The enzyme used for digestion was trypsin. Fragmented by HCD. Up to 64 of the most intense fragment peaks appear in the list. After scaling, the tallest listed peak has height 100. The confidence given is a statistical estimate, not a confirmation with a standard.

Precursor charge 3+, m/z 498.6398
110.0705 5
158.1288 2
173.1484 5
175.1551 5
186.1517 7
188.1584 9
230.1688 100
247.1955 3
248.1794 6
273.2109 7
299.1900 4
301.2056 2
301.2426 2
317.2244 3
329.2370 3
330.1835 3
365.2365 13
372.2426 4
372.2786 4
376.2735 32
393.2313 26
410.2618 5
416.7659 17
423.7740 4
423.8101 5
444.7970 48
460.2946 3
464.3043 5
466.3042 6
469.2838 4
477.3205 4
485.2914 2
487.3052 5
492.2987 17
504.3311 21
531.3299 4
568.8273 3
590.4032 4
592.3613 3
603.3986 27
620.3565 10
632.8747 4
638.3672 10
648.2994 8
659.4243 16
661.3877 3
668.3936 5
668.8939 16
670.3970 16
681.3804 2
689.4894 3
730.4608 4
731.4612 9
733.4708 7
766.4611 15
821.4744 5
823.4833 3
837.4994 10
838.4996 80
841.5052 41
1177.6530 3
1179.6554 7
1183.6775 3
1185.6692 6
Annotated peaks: 376.2735 [y1], 423.8101 [y3^2+], 648.2994 [b4], 230.1688 [whole tag]
Proposed sequence: [TMT6plex]-SSEDLK[TMT6plex]K[TMT6plex] (75%); or another sequence or form (25%)
Neutral mass: 1492.898 Da